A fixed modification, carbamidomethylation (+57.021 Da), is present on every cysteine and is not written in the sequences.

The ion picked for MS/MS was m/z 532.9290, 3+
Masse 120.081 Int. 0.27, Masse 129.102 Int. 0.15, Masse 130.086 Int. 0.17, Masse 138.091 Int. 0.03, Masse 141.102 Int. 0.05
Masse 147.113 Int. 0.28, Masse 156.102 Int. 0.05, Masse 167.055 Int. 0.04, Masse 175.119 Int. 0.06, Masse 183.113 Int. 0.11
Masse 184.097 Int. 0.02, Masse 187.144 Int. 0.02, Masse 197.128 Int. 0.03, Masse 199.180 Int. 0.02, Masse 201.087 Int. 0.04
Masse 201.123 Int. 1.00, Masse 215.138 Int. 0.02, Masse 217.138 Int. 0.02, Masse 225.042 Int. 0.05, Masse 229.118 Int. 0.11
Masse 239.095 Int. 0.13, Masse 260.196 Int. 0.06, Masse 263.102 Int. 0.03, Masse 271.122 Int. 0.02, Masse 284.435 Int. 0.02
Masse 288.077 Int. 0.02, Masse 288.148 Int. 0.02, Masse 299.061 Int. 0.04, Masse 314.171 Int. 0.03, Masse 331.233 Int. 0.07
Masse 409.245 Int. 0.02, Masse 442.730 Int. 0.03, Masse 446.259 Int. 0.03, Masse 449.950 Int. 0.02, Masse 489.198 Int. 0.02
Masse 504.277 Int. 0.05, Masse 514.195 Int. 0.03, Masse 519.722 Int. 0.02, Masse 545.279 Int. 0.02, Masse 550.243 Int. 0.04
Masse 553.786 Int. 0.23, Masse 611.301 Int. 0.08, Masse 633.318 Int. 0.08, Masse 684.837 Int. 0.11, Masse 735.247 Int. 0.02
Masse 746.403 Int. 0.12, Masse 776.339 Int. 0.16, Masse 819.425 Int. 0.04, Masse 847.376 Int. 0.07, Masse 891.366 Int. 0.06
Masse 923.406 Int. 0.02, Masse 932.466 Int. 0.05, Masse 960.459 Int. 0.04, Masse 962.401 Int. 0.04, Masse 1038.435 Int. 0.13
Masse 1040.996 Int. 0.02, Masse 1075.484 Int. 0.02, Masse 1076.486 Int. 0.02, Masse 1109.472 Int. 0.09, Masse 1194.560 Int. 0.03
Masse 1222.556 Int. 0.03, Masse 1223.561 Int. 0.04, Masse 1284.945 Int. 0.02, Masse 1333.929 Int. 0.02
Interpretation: DLFDMRPFEDALK
How sure: 0.99
Mods: none | Molecular formula: C72H109N17O22S | Error: -0.1 ppm | Backbone bonds with an ion: 8 of 12 | Protein: SHC (Src homology 2 domain containing) transforming protein 2 (shc2, A0A8C4DHE1) | Species: Dicentrarchus labrax | Neutral mass: 1595.765 Da | Residues whose order the peaks leave open: D1-L2, M5-R6, P7-E9
Explained peaks: {"immonium F": 120.081, "y(1)-H2O+": 129.102, "y(1)-NH3+": 130.086, "y(1)+": 147.113, "a(2)+": 201.123, "b(2)+": 229.118, "y(2)+": 260.196, "int(FD)": 263.102, "int(MR)": 288.148, "y(3)+": 331.233, "y(4)+": 446.259, "int(PFED)": 489.198, "y(9)-NH3++": 545.279, "int(FDMR)": 550.243, "y(9)++": 553.786, "y(10)++": 611.301, "y(11)++": 684.837, "y(7)+": 819.425}

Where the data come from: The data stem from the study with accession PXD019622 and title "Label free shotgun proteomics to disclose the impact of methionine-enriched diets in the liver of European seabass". In terms of species, the sample is from Dicentrarchus labrax. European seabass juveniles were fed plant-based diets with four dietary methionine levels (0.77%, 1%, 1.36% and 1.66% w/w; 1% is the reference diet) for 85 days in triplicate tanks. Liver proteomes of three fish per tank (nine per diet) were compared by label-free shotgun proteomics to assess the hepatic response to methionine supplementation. Conditions of this sample: material: liver; time: 85 days of feeding. The protease here was trypsin. Measurements were performed with Q Exactive as the instrument.